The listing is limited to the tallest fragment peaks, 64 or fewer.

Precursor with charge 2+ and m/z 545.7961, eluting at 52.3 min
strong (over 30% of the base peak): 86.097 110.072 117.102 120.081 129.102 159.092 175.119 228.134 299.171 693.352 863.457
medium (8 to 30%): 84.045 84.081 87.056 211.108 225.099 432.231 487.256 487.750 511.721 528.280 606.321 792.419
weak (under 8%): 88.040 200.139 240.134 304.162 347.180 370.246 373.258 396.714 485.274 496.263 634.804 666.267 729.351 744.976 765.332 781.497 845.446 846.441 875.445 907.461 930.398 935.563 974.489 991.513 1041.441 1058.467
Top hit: VQAVSSSKER (prob. 99%)
Molecular formula: C44H79N15O17
Precursor mass error: -0.2 ppm
Backbone bonds with an ion: 7 of 9
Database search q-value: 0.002
Protein: Histone H1.1 (H1-1, P43275)
Organism: Mus musculus
Observed mass: 1089.578 Da
Peptide ends: one end was not made by the enzyme
Residues the ladder does not order: S6-K8
Fragment annotation: 84.045 imm. E-H2O; 84.081 imm. K-NH3; 175.119 y1; 200.139 a2; 211.108 b2-NH3; 228.134 b2; 299.171 b3; 304.162 y2; 347.180 y6²⁺; 396.714 y7²⁺; 432.231 y8²⁺; 485.274 b5; 487.256 y9-H2O²⁺; 487.750 y9-NH3²⁺; 496.263 y9²⁺; 606.321 y5; 693.352 y6; 792.419 y7; 845.446 y8-H2O; 863.457 y8; 974.489 y9-NH3; 991.513 y9

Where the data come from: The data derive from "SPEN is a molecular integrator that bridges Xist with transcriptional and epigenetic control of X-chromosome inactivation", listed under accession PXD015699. The analysed material came from Mus musculus. For digestion, trypsin was used. Run on Q Exactive HF-X, fragmented with HCD.